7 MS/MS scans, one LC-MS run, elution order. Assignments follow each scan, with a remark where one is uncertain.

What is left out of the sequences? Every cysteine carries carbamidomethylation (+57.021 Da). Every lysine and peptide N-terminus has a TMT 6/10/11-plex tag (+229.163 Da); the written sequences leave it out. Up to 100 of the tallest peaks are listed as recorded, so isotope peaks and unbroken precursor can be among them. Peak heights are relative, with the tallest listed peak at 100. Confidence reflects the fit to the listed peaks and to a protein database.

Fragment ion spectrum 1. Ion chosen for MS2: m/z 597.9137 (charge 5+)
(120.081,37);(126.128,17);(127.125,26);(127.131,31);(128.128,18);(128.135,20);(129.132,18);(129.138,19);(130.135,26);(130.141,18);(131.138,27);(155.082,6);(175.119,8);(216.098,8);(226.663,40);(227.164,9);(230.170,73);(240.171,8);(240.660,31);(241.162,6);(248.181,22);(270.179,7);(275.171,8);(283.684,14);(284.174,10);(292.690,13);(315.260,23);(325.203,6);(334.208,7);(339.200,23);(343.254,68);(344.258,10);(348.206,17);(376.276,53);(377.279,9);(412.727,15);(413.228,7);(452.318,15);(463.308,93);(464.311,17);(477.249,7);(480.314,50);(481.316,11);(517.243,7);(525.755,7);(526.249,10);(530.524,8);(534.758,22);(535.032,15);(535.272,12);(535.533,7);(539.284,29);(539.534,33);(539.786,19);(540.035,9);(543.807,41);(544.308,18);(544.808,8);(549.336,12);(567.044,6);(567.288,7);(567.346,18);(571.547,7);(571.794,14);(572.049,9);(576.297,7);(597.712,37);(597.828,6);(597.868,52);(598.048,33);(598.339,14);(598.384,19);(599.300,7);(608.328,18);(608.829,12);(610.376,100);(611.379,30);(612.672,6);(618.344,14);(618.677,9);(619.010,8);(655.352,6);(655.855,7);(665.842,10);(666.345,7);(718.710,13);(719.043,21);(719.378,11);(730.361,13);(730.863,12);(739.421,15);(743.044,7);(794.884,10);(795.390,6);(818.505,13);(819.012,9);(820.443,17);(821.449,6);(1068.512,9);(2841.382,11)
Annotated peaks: 376.28 is y1; 463.31 is y2; 610.38 is y3; 739.42 is y4; 343.25 is b1; 480.31 is b2; 240.66 is b2^2; 567.35 is b3; 284.17 is b3^2; 348.21 is b4^2; 412.73 is b5^2; 477.25 is b6^2; 1068.51 is b7; 534.76 is b7^2; 576.30 is b12^3; 549.34 is b3-18; 275.17 is b3-18^2; 339.20 is b4-18^2; 525.76 is b7-18^2; 526.25 is b7-17^2; 315.26 is a1; 452.32 is a2; 597.71 is p^5; 216.10 is internal SQ; 120.08 is imm F; 230.17 is cleaved tag; 126.13 is reporter ion; 127.13 is reporter ion; 127.13 is reporter ion; 128.13 is reporter ion; 128.14 is reporter ion; 129.13 is reporter ion; 129.14 is reporter ion; 130.14 is reporter ion; 130.14 is reporter ion; 131.14 is reporter ion; 241.16 is b2^2 M+1; 344.26 is b1 M+1; 377.28 is y1 M+1; 413.23 is b5^2 M+1; 464.31 is y2 M+1; 481.32 is b2 M+1; 611.38 is y3 M+1
Interpretation: LHSQEEDFRLQNSTLM(+15.99)AEFSK selected as M+1
Match confidence: 75%
Not ruled out: LHSQEEDFRLQN(+0.98)STLM(+15.99)AEFSK - 10%; other - 15%
Either deamidation, or the instrument picked a heavier isotope.
Source protein: GRIP1-associated protein 1 (GRIPAP1, Q4V328); Organism: Homo sapiens

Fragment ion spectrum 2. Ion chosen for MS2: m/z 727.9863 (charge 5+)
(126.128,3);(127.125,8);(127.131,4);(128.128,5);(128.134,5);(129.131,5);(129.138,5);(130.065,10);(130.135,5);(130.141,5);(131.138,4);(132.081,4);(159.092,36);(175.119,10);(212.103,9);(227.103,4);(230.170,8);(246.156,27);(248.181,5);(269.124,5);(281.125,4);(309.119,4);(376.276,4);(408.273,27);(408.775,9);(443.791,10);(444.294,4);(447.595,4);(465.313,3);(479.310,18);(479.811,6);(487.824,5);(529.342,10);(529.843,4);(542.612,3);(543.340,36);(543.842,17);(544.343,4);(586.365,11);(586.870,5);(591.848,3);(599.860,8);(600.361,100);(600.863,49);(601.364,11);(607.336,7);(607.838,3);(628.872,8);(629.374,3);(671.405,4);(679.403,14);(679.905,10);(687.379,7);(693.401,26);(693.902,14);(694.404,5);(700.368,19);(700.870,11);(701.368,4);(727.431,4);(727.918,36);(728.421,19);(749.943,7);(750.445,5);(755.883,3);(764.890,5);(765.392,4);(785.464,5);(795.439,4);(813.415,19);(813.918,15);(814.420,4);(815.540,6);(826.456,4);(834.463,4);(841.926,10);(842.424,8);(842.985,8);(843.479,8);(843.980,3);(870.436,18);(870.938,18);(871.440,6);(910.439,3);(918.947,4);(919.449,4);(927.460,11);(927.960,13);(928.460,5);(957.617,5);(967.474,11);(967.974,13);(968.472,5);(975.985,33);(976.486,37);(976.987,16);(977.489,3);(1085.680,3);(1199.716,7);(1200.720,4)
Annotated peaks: 175.12 is y1; 246.16 is y2; 687.38 is y7; 607.34 is y11^2; 700.37 is y13^2; 764.89 is y14^2; 813.42 is y15^2; 542.61 is y15^3; 841.93 is y16^2; 870.44 is y17^2; 927.46 is y18^2; 975.99 is y19^2; 815.54 is b3; 408.27 is b3^2; 443.79 is b4^2; 957.62 is b5; 479.31 is b5^2; 1085.68 is b6; 543.34 is b6^2; 1199.72 is b7; 600.36 is b7^2; 693.40 is b8^2; 749.94 is b9^2; 785.46 is b10^2; 826.46 is y8-17; 755.88 is y14-18^2; 918.95 is y18-17^2; 967.47 is y19-17^2; 591.85 is b7-17^2; 834.46 is b11-17^2; 212.10 is internal PN; 227.10 is internal PE; 269.12 is internal PNG; 159.09 is imm W; 230.17 is cleaved tag; 126.13 is reporter ion; 127.13 is reporter ion; 127.13 is reporter ion; 128.13 is reporter ion; 128.13 is reporter ion; 129.13 is reporter ion; 129.14 is reporter ion; 130.14 is reporter ion; 130.14 is reporter ion; 131.14 is reporter ion; 408.78 is b3^2 M+1; 444.29 is b4^2 M+1; 479.81 is b5^2 M+1; 543.84 is b6^2 M+1; 544.34 is b6^2 M+2; 600.86 is b7^2 M+1; 601.36 is b7^2 M+2; 607.84 is y11^2 M+1; 693.90 is b8^2 M+1; 694.40 is b8^2 M+2; 700.87 is y13^2 M+1; 701.37 is y13^2 M+2; 750.45 is b9^2 M+1; 765.39 is y14^2 M+1; 813.92 is y15^2 M+1; 814.42 is y15^2 M+2; 842.42 is y16^2 M+1; 870.94 is y17^2 M+1; 871.44 is y17^2 M+2; 919.45 is y18-17^2 M+1; 927.96 is y18^2 M+1; 928.46 is y18^2 M+2; 967.97 is y19-17^2 M+1; 968.47 is y19-17^2 M+2; 976.49 is y19^2 M+1; 976.99 is y19^2 M+2; 977.49 is y19^2 M+3; 1200.72 is b7 M+1
Interpretation: KIDAAQNWLADPNGGPEGEEQIRGALAEAR selected as M+1
Match confidence: 99%
Not ruled out: none close
Elemental formula: C151[13C]8H254N44[15N]2O51; Intensity explained: 81%; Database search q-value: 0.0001; Source protein: Vinculin (VCL, P18206); Organism: Homo sapiens; Order taken from the database: K1-D3, G18-E19, E20-R23, G24-E28

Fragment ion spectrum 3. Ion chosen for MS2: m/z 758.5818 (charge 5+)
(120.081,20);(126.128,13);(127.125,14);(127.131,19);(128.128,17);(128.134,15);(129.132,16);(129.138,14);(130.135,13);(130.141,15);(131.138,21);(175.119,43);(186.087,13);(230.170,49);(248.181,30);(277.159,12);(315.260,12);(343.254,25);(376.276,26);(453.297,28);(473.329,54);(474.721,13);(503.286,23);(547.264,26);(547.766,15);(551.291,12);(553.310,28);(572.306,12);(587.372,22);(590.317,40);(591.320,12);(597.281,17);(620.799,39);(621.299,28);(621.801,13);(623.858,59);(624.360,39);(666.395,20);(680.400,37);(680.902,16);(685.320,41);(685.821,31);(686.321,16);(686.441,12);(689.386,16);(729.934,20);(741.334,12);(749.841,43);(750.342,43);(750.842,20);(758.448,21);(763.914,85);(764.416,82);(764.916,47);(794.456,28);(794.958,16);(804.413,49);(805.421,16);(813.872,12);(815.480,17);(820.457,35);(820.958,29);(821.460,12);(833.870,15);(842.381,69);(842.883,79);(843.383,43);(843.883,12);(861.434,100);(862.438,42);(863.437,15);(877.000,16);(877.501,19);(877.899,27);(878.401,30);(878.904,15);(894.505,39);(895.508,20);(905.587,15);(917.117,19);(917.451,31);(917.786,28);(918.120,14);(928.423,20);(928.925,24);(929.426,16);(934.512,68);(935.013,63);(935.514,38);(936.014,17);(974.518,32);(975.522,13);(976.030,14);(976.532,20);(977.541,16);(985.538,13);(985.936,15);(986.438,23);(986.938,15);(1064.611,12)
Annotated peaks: 175.12 is y1; 597.28 is y4; 343.25 is b1; 503.29 is b2; 590.32 is b3; 689.39 is b4; 804.41 is b5; 861.43 is b6; 974.52 is b7; 763.91 is b12^2; 820.46 is b13^2; 877.00 is b14^2; 934.51 is b15^2; 572.31 is b3-18; 315.26 is a1; 553.31 is internal PARLD; 666.40 is internal PARLDI; 120.08 is imm F; 230.17 is cleaved tag; 126.13 is reporter ion; 127.13 is reporter ion; 127.13 is reporter ion; 128.13 is reporter ion; 128.13 is reporter ion; 129.13 is reporter ion; 129.14 is reporter ion; 130.14 is reporter ion; 130.14 is reporter ion; 131.14 is reporter ion; 591.32 is b3 M+1; 764.42 is b12^2 M+1; 764.92 is b12^2 M+2; 805.42 is b5 M+1; 820.96 is b13^2 M+1; 821.46 is b13^2 M+2; 862.44 is b6 M+1; 863.44 is b6 M+2; 877.50 is b14^2 M+1; 935.01 is b15^2 M+1; 935.51 is b15^2 M+2; 936.01 is b15^2 M+3; 975.52 is b7 M+1; 976.53 is b7 M+2; 977.54 is b7 M+3
Interpretation: ICSVDGIPARLDILDTAGQEEFGAM(+15.99)REQYMR selected as M+2
Match confidence: 85%
Not ruled out: other - 15%
Elemental formula: C158[13C]4H261N44[15N]O53S3; Intensity explained: 47%; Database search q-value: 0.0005; Source protein: Ras-related protein R-Ras (RRAS, P10301); Organism: Homo sapiens; Order taken from the database: P8-D12, T16-E27, Q28-M30

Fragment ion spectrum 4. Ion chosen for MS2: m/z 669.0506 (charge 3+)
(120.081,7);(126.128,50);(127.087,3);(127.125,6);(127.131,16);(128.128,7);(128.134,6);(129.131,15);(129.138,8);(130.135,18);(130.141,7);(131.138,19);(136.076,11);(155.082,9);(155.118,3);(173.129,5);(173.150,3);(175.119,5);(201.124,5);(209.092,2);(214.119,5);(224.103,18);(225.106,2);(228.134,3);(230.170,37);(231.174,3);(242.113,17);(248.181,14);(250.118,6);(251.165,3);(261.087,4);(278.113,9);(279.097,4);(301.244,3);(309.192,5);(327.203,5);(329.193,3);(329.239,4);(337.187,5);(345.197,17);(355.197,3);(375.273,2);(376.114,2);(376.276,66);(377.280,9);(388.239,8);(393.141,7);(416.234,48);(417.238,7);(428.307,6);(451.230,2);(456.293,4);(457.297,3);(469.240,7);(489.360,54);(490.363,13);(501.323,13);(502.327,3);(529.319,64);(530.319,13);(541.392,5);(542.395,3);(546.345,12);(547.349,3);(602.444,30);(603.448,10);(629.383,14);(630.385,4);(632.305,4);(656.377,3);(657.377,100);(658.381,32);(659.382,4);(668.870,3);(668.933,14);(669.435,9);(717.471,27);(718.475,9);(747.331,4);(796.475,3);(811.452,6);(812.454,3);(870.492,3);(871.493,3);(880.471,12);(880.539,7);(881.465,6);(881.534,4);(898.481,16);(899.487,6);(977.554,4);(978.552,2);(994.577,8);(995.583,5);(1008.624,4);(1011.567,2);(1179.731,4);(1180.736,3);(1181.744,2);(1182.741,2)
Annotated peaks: 376.28 is y1; 489.36 is y2; 602.44 is y3; 717.47 is y4; 880.54 is y5; 994.58 is y6; 345.20 is b1; 416.23 is b2; 529.32 is b3; 657.38 is b4; 811.45 is b6; 898.48 is b7; 1011.57 is b8; 977.55 is y6-17; 880.47 is b7-18; 388.24 is a2; 501.32 is a3; 629.38 is a4; 870.49 is a7; 127.09 is internal PG-28; 155.08 is internal PG; 173.13 is internal SI-28; 201.12 is internal SI; 224.10 is internal PGS-18; 228.13 is internal IN; 242.11 is internal PGS; 250.12 is internal NY-28; 278.11 is internal NY; 279.10 is internal YD; 355.20 is internal PGSI; 393.14 is internal NYD; 469.24 is internal PGSIN; 632.31 is internal PGSINY; 136.08 is imm Y; 230.17 is cleaved tag; 126.13 is reporter ion; 127.13 is reporter ion; 127.13 is reporter ion; 128.13 is reporter ion; 128.13 is reporter ion; 129.13 is reporter ion; 129.14 is reporter ion; 130.14 is reporter ion; 130.14 is reporter ion; 131.14 is reporter ion; 225.11 is internal PGS-18 M+1; 231.17 is cleaved tag M+1; 377.28 is y1 M+1; 417.24 is b2 M+1; 490.36 is y2 M+1; 502.33 is a3 M+1; 530.32 is b3 M+1; 603.45 is y3 M+1; 630.39 is a4 M+1; 658.38 is b4 M+1; 659.38 is b4 M+2; 718.48 is y4 M+1; 812.45 is b6 M+1; 871.49 is a7 M+1; 899.49 is b7 M+1; 978.55 is y6-17 M+1; 995.58 is y6 M+1
Interpretation: DAIQPGSINYDLLK
Match confidence: 99%
Not ruled out: none close
Elemental formula: C85[13C]8H151N19[15N]2O27; Intensity explained: 84%; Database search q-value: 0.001; Source protein: Plastin-2 (LCP1, P13796); Organism: Homo sapiens; Order taken from the database: P5-G6

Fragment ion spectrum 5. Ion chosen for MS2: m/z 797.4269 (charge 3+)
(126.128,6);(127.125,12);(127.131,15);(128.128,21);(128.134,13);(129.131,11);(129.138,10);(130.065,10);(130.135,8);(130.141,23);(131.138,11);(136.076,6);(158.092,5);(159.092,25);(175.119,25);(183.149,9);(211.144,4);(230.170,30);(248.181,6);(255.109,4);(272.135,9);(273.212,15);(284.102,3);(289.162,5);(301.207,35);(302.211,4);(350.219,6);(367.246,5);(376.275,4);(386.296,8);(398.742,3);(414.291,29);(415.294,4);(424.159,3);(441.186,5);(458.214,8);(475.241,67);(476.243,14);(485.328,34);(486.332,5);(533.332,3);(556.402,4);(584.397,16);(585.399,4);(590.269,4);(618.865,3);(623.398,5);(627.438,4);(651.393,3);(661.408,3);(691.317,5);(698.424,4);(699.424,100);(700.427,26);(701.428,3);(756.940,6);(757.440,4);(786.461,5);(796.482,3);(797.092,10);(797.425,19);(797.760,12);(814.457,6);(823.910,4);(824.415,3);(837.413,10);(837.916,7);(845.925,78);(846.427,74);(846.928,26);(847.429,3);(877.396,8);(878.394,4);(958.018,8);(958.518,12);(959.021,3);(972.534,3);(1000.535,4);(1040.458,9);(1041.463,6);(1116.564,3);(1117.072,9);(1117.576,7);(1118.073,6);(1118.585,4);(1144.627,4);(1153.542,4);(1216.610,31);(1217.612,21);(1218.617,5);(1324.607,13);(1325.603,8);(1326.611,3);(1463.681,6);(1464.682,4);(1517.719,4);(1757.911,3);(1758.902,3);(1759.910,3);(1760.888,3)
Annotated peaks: 175.12 is y1; 289.16 is y2; 475.24 is y3; 590.27 is y4; 691.32 is y5; 877.40 is y6; 1040.46 is y7; 1153.54 is y8; 1324.61 is y10; 845.93 is y13^2; 301.21 is b1; 414.29 is b2; 485.33 is b3; 584.40 is b4; 699.42 is b5; 533.33 is b8^2; 618.87 is b10^2; 756.94 is b12^2; 958.02 is b15^2; 158.09 is y1-17; 272.14 is y2-17; 458.21 is y3-17; 1463.68 is y11-17; 837.41 is y13-17^2; 273.21 is a1; 386.30 is a2; 556.40 is a4; 797.09 is p^3; 183.15 is internal PI-28; 211.14 is internal PI; 367.25 is internal PIR; 651.39 is internal PIRGNL; 136.08 is imm Y; 159.09 is imm W; 230.17 is cleaved tag; 126.13 is reporter ion; 127.13 is reporter ion; 127.13 is reporter ion; 128.13 is reporter ion; 128.13 is reporter ion; 129.13 is reporter ion; 129.14 is reporter ion; 130.14 is reporter ion; 130.14 is reporter ion; 131.14 is reporter ion; 302.21 is b1 M+1; 415.29 is b2 M+1; 476.24 is y3 M+1; 486.33 is b3 M+1; 585.40 is b4 M+1; 700.43 is b5 M+1; 701.43 is b5 M+2; 757.44 is b12^2 M+1; 797.43 is p^3 M+1; 797.76 is p^3 M+2; 837.92 is y13-17^2 M+1; 846.43 is y13^2 M+1; 846.93 is y13^2 M+2; 847.43 is y13^2 M+3; 878.39 is y6 M+1; 958.52 is b15^2 M+1; 959.02 is b15^2 M+2; 1041.46 is y7 M+1; 1325.60 is y10 M+1; 1326.61 is y10 M+2; 1464.68 is y11-17 M+1
Interpretation: AIAVDPIRGNLYWTDWNR selected as M+1
Match confidence: 99%
Not ruled out: none close
Elemental formula: C107[13C]4H166N29[15N]O29; Intensity explained: 84%; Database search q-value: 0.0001; Source protein: Nidogen-2 (NID2, Q14112); Organism: Homo sapiens; Order taken from the database: P6-R8, G9-N10

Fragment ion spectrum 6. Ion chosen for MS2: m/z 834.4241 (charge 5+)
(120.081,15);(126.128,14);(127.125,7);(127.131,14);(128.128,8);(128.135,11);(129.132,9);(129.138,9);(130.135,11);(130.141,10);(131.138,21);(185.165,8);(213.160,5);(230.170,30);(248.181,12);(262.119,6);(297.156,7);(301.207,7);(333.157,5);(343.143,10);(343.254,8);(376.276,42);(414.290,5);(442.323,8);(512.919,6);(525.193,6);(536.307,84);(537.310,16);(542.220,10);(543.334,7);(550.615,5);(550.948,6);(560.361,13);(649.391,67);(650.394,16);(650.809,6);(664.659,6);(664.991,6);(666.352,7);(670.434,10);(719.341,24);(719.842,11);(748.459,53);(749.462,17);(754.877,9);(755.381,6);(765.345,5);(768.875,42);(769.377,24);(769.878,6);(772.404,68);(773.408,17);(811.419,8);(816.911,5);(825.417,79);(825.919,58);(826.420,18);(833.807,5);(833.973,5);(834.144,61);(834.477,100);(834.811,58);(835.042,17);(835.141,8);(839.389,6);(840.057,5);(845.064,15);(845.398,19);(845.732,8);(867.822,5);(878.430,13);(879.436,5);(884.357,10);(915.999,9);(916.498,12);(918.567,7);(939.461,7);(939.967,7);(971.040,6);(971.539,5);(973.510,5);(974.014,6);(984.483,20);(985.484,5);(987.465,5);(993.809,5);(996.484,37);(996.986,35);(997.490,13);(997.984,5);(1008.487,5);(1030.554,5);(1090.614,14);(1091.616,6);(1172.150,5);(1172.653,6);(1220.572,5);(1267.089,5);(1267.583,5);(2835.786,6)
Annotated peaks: 376.28 is y1; 536.31 is y2; 649.39 is y3; 748.46 is y4; 918.57 is y6; 1090.61 is y8; 301.21 is b1; 414.29 is b2; 543.33 is b3; 772.40 is b5; 984.48 is b7; 650.81 is b9^2; 719.34 is b10^2; 768.88 is b11^2; 512.92 is b11^3; 825.42 is b12^2; 550.62 is b12^3; 939.46 is b14^2; 996.48 is b15^2; 664.66 is b15^3; 1267.09 is b20^2; 845.06 is b20^3; 816.91 is b12-17^2; 185.17 is internal VI-28; 213.16 is internal VI; 262.12 is internal FN; 333.16 is internal FNA; 343.14 is internal PMN; 542.22 is internal PNTND; 765.35 is internal PDCRHV; 120.08 is imm F; 230.17 is cleaved tag; 126.13 is reporter ion; 127.13 is reporter ion; 127.13 is reporter ion; 128.13 is reporter ion; 128.14 is reporter ion; 129.13 is reporter ion; 129.14 is reporter ion; 130.14 is reporter ion; 130.14 is reporter ion; 131.14 is reporter ion; 537.31 is y2 M+1; 550.95 is b12^3 M+1; 650.39 is y3 M+1; 664.99 is b15^3 M+1; 719.84 is b10^2 M+1; 749.46 is y4 M+1; 769.38 is b11^2 M+1; 769.88 is b11^2 M+2; 773.41 is b5 M+1; 825.92 is b12^2 M+1; 826.42 is b12^2 M+2; 845.40 is b20^3 M+1; 845.73 is b20^3 M+2; 939.97 is b14^2 M+1; 985.48 is b7 M+1; 996.99 is b15^2 M+1; 997.49 is b15^2 M+2; 997.98 is b15^2 M+3; 1091.62 is y8 M+1; 1267.58 is b20^2 M+1
Interpretation: ALENDPDCRHVIPMNPNTNDLFNAVGDGIVLCK selected as M+1
Match confidence: 95%
Not ruled out: none close
Elemental formula: C173[13C]8H290N48[15N]2O56S3; Intensity explained: 70%; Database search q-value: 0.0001; Source protein: Plastin-2 (LCP1, P13796); Organism: Homo sapiens; Order taken from the database: N4-D5, P6-D7, C8-R9, P13-M14, P16-D20, L21-V25, G26-D27, G28-I29

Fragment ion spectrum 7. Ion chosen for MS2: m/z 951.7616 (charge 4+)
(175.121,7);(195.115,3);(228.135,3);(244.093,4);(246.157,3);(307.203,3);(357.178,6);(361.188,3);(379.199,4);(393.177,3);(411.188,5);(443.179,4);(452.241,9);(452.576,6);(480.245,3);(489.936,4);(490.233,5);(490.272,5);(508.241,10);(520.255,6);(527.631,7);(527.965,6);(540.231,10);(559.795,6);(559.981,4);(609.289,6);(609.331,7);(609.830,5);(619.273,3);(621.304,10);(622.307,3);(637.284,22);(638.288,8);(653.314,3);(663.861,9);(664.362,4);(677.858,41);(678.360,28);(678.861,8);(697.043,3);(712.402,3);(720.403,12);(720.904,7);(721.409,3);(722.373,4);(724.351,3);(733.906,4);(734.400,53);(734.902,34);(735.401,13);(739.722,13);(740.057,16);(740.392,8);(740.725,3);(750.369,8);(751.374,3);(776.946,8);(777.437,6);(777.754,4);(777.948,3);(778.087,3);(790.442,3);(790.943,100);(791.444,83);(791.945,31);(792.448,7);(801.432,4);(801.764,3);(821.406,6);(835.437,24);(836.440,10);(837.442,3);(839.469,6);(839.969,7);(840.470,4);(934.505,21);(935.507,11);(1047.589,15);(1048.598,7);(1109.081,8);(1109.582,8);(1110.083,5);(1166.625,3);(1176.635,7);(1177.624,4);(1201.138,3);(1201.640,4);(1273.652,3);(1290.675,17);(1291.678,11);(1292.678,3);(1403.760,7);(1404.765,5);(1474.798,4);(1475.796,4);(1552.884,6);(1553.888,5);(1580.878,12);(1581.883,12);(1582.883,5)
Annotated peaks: nothing assigned
Interpretation: not identified

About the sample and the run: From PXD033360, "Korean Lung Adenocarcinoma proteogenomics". Organism: Homo sapiens. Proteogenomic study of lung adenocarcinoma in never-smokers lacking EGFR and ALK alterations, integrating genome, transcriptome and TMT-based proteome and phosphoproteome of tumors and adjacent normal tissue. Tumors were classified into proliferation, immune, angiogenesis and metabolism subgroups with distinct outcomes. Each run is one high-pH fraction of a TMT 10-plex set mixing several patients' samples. Protease used: trypsin. Fragment spectra were generated by HCD and measured on Q Exactive.